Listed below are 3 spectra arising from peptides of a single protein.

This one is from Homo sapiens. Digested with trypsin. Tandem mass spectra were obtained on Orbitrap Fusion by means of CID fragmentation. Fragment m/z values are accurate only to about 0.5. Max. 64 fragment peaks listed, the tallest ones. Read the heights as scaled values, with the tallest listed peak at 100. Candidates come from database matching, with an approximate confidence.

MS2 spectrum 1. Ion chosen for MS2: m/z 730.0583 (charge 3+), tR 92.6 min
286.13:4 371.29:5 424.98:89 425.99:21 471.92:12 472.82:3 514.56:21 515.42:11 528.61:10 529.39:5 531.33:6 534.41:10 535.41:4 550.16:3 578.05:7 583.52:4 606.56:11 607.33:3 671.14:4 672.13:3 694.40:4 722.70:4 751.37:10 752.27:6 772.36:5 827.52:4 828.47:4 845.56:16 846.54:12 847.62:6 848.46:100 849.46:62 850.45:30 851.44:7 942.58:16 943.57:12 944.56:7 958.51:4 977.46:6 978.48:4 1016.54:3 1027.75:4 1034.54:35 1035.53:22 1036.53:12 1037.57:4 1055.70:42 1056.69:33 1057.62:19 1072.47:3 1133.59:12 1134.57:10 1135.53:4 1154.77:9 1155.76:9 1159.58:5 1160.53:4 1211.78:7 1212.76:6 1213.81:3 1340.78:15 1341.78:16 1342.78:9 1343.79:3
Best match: LGLLHPVDPIVGEPGYC[Carbamidomethyl]PVR
Probability: 0.99
Interpreted peaks:
mz,ion
371.29,y3
531.33,y4
694.40,y5
751.37,y6
848.46,y7
424.98,y7++
977.46,y8
1034.54,y9
1133.59,y10
534.41,b5
845.56,b8
942.58,b9
471.92,b9++
1055.70,b10
528.61,b10++
1154.77,b11
578.05,b11++
1211.78,b12
606.56,b12++
1340.78,b13
671.14,b13++
1016.54,y9-H2O
827.52,b8-H2O
535.41,b5 isotope
752.27,y6 isotope
849.46,y7 isotope
943.57,b9 isotope
978.48,y8 isotope
1035.53,y9 isotope
1056.69,b10 isotope
1134.57,y10 isotope
1212.76,b12 isotope

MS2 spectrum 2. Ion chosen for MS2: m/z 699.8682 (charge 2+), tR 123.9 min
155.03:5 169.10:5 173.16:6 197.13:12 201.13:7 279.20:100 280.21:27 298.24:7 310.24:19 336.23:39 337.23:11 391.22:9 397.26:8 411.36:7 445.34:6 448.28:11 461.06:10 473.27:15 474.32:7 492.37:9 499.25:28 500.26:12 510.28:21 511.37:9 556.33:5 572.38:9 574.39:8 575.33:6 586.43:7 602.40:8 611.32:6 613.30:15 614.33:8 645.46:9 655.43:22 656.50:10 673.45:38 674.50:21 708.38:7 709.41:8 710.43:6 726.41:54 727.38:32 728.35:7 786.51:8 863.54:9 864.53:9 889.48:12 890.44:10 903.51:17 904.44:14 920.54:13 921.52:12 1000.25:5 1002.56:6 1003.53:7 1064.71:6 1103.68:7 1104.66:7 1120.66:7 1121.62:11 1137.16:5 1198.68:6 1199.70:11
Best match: VTPVLYLNYGPY
Probability: 0.99
Interpreted peaks:
mz,ion
279.20,y2
336.23,y3
499.25,y4
613.30,y5
726.41,y6
889.48,y7
1002.56,y8
1198.68,y10
201.13,b2
298.24,b3
397.26,b4
510.28,b5
673.45,b6
786.51,b7
1120.66,b10
708.38,y6-H2O
709.41,y6-NH3
492.37,b5-H2O
655.43,b6-H2O
1103.68,b10-NH3
1199.70,b11-H2O
173.16,a2
645.46,a6
500.26,y4 isotope
511.37,b5 isotope
614.33,y5 isotope
656.50,b6-H2O isotope
674.50,b6 isotope
727.38,y6 isotope

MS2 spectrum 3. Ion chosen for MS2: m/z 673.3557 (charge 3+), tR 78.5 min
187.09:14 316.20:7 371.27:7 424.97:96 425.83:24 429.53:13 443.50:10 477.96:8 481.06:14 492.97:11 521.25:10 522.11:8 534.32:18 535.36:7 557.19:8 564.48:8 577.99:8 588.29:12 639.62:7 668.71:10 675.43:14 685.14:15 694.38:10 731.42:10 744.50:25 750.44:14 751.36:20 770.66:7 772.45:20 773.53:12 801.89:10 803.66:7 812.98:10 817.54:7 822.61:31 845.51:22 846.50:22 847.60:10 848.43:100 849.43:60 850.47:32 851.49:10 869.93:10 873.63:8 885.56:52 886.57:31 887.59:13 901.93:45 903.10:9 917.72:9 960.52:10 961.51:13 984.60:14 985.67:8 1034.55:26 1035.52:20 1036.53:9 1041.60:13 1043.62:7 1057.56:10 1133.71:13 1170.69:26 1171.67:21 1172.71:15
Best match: LLHPVDPIVGEPGYC[Carbamidomethyl]PVR
Probability: 0.99
Interpreted peaks:
mz,ion
371.27,y3
694.38,y5
751.36,y6
848.43,y7
424.97,y7++
1034.55,y9
1133.71,y10
675.43,b6
772.45,b7
885.56,b8
443.50,b8++
984.60,b9
492.97,b9++
1041.60,b10
521.25,b10++
1170.69,b11
770.66,y14-H2O++
744.50,b14++ or a7
773.53,b7 isotope
849.43,y7 isotope
886.57,b8 isotope
985.67,b9 isotope
1035.52,y9 isotope
1171.67,b11 isotope

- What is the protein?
  Bromodomain-containing protein 7 (BRD7, Q9NPI1).

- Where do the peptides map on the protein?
  LGLLHPVDPIVGEPGYCPVR (351-370), LLHPVDPIVGEPGYCPVR (353-370), VTPVLYLNYGPY (396-407).

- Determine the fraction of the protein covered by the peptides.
  32 of 651 amino acid residues (5%).